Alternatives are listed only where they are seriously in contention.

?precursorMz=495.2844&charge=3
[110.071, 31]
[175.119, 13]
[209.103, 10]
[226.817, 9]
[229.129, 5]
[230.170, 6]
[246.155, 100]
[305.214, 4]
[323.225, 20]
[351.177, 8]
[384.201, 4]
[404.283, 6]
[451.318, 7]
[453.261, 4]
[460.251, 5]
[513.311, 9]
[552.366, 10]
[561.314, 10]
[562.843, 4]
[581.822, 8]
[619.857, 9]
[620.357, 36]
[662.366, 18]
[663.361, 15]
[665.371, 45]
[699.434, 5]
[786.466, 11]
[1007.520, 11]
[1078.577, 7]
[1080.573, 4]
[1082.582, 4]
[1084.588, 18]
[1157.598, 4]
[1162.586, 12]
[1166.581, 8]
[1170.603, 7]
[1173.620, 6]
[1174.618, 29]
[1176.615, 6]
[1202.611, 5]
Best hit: HAAAPLHSFTK(tmtpro) - firm
Elemental formula: C62[13C]7H107N17[15N]2O17
Calculated monoisotopic mass: 1482.8268 Da
Error: +3.1 ppm
Protein's organism: Bdellovibrio bacteriovorus
Order taken from the database: H1-A2, P5-L6
Assignments:
[110.071, 31] = immonium H
[175.119, 13] = ?
[209.103, 10] = b2
[226.817, 9] = ?
[229.129, 5] = ?
[230.170, 6] = ?
[246.155, 100] = ?
[305.214, 4] = whole tag
[323.225, 20] = ?
[351.177, 8] = b4
[384.201, 4] = b8-H2O++
[404.283, 6] = ?
[451.318, 7] = y1
[453.261, 4] = y5-H2O++
[460.251, 5] = ?
[513.311, 9] = ?
[552.366, 10] = y2
[561.314, 10] = b6
[562.843, 4] = ?
[581.822, 8] = ?
[619.857, 9] = ?
[620.357, 36] = ?
[662.366, 18] = ?
[663.361, 15] = ?
[665.371, 45] = y10-NH3++
[699.434, 5] = y3
[786.466, 11] = y4
[1007.520, 11] = ?
[1078.577, 7] = ?
[1080.573, 4] = ?
[1082.582, 4] = ?
[1084.588, 18] = ?
[1157.598, 4] = ?
[1162.586, 12] = ?
[1166.581, 8] = ?
[1170.603, 7] = ?
[1173.620, 6] = ?
[1174.618, 29] = ?
[1176.615, 6] = ?
[1202.611, 5] = ?

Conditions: Cleavage enzyme: trypsin. Run on Orbitrap Fusion Lumos.